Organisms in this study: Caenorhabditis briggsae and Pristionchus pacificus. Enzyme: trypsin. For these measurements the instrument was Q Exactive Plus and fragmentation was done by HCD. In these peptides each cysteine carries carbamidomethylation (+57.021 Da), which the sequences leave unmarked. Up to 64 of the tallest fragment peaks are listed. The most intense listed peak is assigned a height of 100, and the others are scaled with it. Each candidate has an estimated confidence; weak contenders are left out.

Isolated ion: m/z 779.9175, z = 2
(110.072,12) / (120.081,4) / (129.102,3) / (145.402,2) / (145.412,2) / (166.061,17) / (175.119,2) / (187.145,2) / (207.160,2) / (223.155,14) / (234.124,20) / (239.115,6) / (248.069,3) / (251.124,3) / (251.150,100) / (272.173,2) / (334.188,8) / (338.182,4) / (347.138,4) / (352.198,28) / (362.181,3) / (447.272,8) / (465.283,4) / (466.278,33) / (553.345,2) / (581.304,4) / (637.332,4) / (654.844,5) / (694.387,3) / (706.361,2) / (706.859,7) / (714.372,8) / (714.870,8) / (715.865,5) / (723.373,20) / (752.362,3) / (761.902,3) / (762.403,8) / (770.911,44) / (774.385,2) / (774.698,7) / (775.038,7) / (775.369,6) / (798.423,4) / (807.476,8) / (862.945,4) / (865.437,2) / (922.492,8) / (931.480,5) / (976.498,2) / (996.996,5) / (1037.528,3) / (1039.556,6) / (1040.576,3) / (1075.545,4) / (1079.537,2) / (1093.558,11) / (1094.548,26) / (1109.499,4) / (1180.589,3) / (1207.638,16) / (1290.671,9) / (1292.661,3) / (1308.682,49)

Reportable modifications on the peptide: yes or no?
No, there is none to report.

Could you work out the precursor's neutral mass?
Multiplying (m/z − 1.00728) by 2 gives a neutral mass of 1557.820 Da.

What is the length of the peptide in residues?
13 residues.

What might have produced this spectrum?
LHTLGDDLLDYRK (confident)

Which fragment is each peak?
110.072: imm. H, 129.102: y1-H2O, 223.155: a2, 239.115: internal HT, 251.150: b2, 334.188: b3-H2O, 352.198: b3, 447.272: b4-H2O, 465.283: b4, 466.278: y3, 581.304: y4, 637.332: b6, 654.844: y11²⁺, 694.387: y5, 706.859: b12²⁺, 714.372: y12-H2O²⁺, 714.870: y12-H2O²⁺ 13C, 723.373: y12²⁺, 752.362: b7, 770.911: precursor-H2O²⁺, 807.476: y6, 865.437: b8, 922.492: y7, 1037.528: y8, 1075.545: b10-H2O, 1093.558: b10, 1094.548: y9, 1207.638: y10, 1290.671: y11-H2O, 1308.682: y11

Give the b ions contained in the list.
b2, b3, b4, b6, b7, b8, b10 and b12.

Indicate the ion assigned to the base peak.
The annotation at m/z 251.150 is b2, which stands for the first 2 residues (LH), charge 1+.

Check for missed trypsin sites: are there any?
No cut occurred after R12, so the count is 1.

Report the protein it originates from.
Lam-1 (WBGene00098403, A0A2A6CB13, Pristionchus pacificus), residues 181 to 193.